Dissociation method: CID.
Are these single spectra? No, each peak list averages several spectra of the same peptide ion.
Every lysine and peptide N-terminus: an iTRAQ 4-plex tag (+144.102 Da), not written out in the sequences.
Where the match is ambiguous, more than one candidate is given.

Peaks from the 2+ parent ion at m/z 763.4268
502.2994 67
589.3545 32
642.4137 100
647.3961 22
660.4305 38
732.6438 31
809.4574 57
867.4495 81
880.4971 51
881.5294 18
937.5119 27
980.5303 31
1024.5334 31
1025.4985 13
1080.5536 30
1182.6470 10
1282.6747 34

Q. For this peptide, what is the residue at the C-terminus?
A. K, that is, lysine.

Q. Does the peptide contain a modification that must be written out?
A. No, none to report.

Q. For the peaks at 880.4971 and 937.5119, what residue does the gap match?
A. The peaks are 57.0148 apart, matching glycine (G) with residue mass 57.0215.

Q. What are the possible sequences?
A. VTTTIGYGSPNK - 99%

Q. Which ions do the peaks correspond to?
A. {"502.30": "y3", "589.35": "y4", "642.41": "b5-18", "660.43": "b5", "809.46": "y6", "880.50": "b7", "937.51": "b8", "1024.53": "b9", "1080.55": "y9", "1282.67": "y11"}

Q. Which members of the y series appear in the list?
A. y3, y4, y6, y9 and y11.

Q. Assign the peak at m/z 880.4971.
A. Peak m/z 880.4971 -> b7: the first 7 residues (VTTTIGY), charge 1+.

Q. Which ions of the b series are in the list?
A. b5, b7, b8 and b9.

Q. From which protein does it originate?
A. Transketolase-1, chloroplastic (TKL-1, Q8RWV0), residues 322 to 333 (shared; other genes: 1).